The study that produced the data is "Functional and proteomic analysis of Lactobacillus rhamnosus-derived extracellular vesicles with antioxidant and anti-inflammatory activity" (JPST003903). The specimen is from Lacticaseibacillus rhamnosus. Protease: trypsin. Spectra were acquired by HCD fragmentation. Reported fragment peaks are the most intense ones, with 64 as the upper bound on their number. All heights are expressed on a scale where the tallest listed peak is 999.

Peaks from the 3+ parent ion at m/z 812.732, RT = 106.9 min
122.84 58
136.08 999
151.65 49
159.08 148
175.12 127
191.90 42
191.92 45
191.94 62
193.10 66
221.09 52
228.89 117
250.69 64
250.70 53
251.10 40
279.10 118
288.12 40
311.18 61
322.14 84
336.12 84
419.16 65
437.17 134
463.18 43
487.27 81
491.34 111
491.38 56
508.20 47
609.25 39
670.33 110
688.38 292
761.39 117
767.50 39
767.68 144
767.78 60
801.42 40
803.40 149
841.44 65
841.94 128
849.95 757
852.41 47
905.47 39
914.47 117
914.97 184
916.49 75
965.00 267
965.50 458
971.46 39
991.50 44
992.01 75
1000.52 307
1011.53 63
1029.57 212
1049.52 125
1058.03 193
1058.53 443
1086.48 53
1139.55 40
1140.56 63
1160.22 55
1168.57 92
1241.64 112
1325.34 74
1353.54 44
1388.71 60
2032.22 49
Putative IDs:
1) TGYDATEPGRFPDLIDNQSALR	firm
Monoisotopic mass: 2435.1717 Da
Matched intensity: 79%
Bond coverage: 14 of 21
Species: Lacticaseibacillus rhamnosus
Measured neutral mass: 2435.174 Da
Order taken from the database: T1-G2, G9-R10, P12-D13, N17-L21
Identified fragments: 136.08 [Y immonium], 159.08 [b(2)], 175.12 [y(1)], 193.10 [int. GY-CO], 221.09 [int. GY], 251.10 [int. YD-CO], 279.10 [int. YD], 288.12 [int. DAT], 311.18 [int. PGR], 322.14 [b(3)], 336.12 [int. GYD], 419.16 [b(4)-H2O], 437.17 [b(4)], 508.20 [b(5)], 609.25 [b(6)], 670.33 [int. PGRFPD], 688.38 [y(6)], 801.42 [y(14)²⁺], 803.40 [y(7)], 841.44 [y(15)-NH3²⁺], 841.94 [y(15)-NH3²⁺ M+1], 849.95 [y(15)²⁺], 905.47 [y(16)-H2O²⁺], 914.47 [y(16)²⁺], 914.97 [y(16)²⁺ M+1], 916.49 [y(8)], 965.00 [y(17)²⁺], 965.50 [y(17)²⁺ M+1], 991.50 [y(18)-H2O²⁺], 992.01 [y(18)-NH3²⁺], 1000.52 [y(18)²⁺], 1029.57 [y(9)], 1049.52 [y(19)-NH3²⁺], 1058.03 [y(19)²⁺], 1058.53 [y(19)²⁺ M+1], 1139.55 [y(20)²⁺], 1241.64 [y(11)], 1388.71 [y(12)]